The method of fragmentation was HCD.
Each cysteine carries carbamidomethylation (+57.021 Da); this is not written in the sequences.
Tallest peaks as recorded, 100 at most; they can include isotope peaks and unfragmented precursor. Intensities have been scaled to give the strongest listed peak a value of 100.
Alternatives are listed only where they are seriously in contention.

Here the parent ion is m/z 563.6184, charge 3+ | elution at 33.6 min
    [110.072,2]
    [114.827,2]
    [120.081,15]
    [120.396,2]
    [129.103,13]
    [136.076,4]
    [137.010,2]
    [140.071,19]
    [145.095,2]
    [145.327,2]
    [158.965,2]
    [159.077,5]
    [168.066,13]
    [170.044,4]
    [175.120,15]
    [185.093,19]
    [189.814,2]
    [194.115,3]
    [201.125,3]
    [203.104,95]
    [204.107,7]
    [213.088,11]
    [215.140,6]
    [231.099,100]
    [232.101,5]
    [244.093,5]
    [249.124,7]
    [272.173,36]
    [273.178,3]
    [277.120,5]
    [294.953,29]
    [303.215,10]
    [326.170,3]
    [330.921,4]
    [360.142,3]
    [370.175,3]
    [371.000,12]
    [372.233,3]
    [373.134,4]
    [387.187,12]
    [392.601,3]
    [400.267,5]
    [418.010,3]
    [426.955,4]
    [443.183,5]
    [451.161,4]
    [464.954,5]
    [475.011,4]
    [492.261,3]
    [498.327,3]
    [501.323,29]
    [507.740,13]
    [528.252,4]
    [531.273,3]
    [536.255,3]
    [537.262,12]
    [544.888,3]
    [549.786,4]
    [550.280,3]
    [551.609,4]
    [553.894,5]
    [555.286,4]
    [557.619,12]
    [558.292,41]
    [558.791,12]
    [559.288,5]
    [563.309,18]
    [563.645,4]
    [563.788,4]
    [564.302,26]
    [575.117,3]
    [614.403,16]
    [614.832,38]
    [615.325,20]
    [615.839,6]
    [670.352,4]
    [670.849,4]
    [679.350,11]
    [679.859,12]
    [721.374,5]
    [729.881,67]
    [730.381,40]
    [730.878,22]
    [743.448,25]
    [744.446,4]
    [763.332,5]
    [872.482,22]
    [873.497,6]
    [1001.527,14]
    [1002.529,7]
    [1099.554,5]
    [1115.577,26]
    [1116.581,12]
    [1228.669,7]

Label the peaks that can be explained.
175.120 (y1) | 272.173 (y2) | 400.267 (y3) | 501.323 (y4) | 614.403 (y5) | 743.448 (y6) | 372.233 (y6^2) | 872.482 (y7) | 1001.527 (y8) | 1115.577 (y9) | 558.292 (y9^2) | 1228.669 (y10) | 614.832 (y10^2) | 679.350 (y11^2) | 729.881 (y12^2) | 231.099 (b2) | 492.261 (y8-H2O^2) | 549.786 (y9-NH3^2) | 670.352 (y11-H2O^2) | 670.849 (y11-NH3^2) | 721.374 (y12-NH3^2) | 213.088 (b2-H2O) | 443.183 (b4-H2O) | 203.104 (a2) | 557.619 (p-H2O^3) | 215.140 (int(LT)) | 244.093 (int(NE)) | 360.142 (int(ETE)) | 373.134 (int(NEE)) | 204.107 (a2 13C) | 232.101 (b2 13C) | 273.178 (y2 13C) | 558.791 (y9^2 13C) | 559.288 (y9^2 13C2) | 730.381 (y12^2 13C) | 730.878 (y12^2 13C2) | 744.446 (y6 13C) | 1002.529 (y8 13C) | 1116.581 (y9 13C)

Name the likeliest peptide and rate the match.
TETEINEEELTKPR - 99%

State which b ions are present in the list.
b2.

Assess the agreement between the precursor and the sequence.
The theoretical value, m/z 563.6161, yields a relative error of +4.1 ppm.

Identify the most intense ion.
That's b2 at m/z 231.099, in other words the first 2 residues (TE), charge 1+.

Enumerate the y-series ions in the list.
y1, y2, y3, y4, y5, y6, y7, y8, y9, y10, y11 and y12.